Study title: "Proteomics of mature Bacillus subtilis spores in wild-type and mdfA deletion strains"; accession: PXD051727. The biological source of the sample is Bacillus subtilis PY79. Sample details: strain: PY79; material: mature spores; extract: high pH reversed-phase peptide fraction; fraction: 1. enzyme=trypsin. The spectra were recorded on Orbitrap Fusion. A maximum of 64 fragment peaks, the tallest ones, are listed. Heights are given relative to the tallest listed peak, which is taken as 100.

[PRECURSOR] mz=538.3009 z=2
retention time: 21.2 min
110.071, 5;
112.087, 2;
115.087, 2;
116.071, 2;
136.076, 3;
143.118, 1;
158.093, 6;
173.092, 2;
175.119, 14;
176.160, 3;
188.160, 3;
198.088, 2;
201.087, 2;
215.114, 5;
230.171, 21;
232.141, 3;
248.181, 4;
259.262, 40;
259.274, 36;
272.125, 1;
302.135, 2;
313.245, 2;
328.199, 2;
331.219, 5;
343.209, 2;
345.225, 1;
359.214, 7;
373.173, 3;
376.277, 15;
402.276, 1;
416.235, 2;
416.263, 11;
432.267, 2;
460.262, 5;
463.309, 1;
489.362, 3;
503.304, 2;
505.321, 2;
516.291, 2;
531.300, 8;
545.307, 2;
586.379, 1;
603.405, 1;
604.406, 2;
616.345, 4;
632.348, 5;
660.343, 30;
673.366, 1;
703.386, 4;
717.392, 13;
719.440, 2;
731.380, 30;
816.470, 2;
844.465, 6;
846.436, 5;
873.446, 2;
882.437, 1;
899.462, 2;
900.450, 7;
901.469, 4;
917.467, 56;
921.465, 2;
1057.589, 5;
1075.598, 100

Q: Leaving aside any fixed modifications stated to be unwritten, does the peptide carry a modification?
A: Yes, record a TMT 6/10/11-plex tag on the N-terminus.

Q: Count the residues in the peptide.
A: 8 residues.

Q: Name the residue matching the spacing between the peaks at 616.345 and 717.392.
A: Subtraction gives 101.047, which matches the residue mass of threonine (T) (101.048).

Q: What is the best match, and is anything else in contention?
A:
#1 [+229.1629]-ETAEALGR, 0.99

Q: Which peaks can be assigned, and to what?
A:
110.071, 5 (unassigned);
112.087, 2 (imm R-NH3);
115.087, 2 (unassigned);
116.071, 2 (unassigned);
136.076, 3 (unassigned);
143.118, 1 (unassigned);
158.093, 6 (y1-NH3);
173.092, 2 (unassigned);
175.119, 14 (y1);
176.160, 3 (unassigned);
188.160, 3 (unassigned);
198.088, 2 (unassigned);
201.087, 2 (unassigned);
215.114, 5 (y2-NH3);
230.171, 21 (intact tag);
232.141, 3 (y2);
248.181, 4 (unassigned);
259.262, 40 (unassigned);
259.274, 36 (unassigned);
272.125, 1 (int AEA);
302.135, 2 (int TAE);
313.245, 2 (unassigned);
328.199, 2 (y3-NH3);
331.219, 5 (a1);
343.209, 2 (unassigned);
345.225, 1 (y3);
359.214, 7 (b1);
373.173, 3 (int TAEA);
376.277, 15 (unassigned);
402.276, 1 (unassigned);
416.235, 2 (unassigned);
416.263, 11 (y4);
432.267, 2 (a2);
460.262, 5 (b2);
463.309, 1 (unassigned);
489.362, 3 (unassigned);
503.304, 2 (a3);
505.321, 2 (unassigned);
516.291, 2 (unassigned);
531.300, 8 (b3);
545.307, 2 (y5);
586.379, 1 (unassigned);
603.405, 1 (unassigned);
604.406, 2 (unassigned);
616.345, 4 (y6);
632.348, 5 (a4);
660.343, 30 (b4);
673.366, 1 (unassigned);
703.386, 4 (a5);
717.392, 13 (y7);
719.440, 2 (unassigned);
731.380, 30 (b5);
816.470, 2 (a6);
844.465, 6 (b6);
846.436, 5 (unassigned);
873.446, 2 (unassigned);
882.437, 1 (unassigned);
899.462, 2 (unassigned);
900.450, 7 (unassigned);
901.469, 4 (unassigned);
917.467, 56 (unassigned);
921.465, 2 (unassigned);
1057.589, 5 (unassigned);
1075.598, 100 (precursor)